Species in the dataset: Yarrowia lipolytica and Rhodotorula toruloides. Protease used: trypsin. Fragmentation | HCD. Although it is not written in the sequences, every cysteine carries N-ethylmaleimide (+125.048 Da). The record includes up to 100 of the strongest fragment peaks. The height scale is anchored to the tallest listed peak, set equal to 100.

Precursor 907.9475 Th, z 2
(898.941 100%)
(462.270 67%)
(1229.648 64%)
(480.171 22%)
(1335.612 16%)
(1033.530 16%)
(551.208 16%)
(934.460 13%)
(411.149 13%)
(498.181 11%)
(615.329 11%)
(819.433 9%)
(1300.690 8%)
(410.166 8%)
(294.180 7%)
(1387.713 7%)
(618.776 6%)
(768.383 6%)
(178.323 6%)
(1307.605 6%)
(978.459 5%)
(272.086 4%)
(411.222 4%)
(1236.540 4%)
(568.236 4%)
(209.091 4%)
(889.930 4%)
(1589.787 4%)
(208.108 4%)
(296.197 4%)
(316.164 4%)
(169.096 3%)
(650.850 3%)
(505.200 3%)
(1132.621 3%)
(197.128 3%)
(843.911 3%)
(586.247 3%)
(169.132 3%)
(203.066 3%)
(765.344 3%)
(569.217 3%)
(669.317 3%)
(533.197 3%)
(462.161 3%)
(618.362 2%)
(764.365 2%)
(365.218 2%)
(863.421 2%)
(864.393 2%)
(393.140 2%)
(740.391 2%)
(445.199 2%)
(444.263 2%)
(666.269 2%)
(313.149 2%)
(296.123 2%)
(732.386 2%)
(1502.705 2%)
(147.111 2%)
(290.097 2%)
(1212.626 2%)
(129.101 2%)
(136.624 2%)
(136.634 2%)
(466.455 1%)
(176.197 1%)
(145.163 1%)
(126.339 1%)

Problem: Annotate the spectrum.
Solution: 129.101 y1-18, 147.111 y1, 169.096 internal-AP, 169.132 internal-PV-28, 197.128 internal-PV, 203.066 internal-SN[Deamidated], 208.108 b2-18, 209.091 b2-17, 272.086 internal-SN[Deamidated]S-18, 290.097 internal-SN[Deamidated]S, 294.180 y2, 296.123 b3-17, 296.197 internal-PVV, 313.149 b3, 316.164 internal-PAF, 365.218 y3, 410.166 b4-18, 411.149 b4-17, 411.222 internal-PVVD, 462.270 y4, 498.181 b5-17, 568.236 b6-18, 569.217 b6-17, 586.247 b6, 615.329 y12(2+), 618.362 y6, 650.850 y13(2+), 666.269 b7-17, 764.365 b8-18, 765.344 b8-17, 819.433 y8, 843.911 y17(2+), 863.421 b9-18, 898.941 parent-18(2+), 934.460 y9, 978.459 b10-18, 1033.530 y10, 1212.626 y12-17, 1229.648 y12, 1236.540 b13-18, 1300.690 y13, 1335.612 b14-18, 1387.713 y14, 1589.787 y16

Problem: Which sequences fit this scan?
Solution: QPSN[Deamidated]SAPVVDSNGVPAFK
How sure: very strong
Also possible: none

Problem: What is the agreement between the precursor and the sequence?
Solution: The m/z should be 907.9496 in theory, so the error is -2.3 ppm.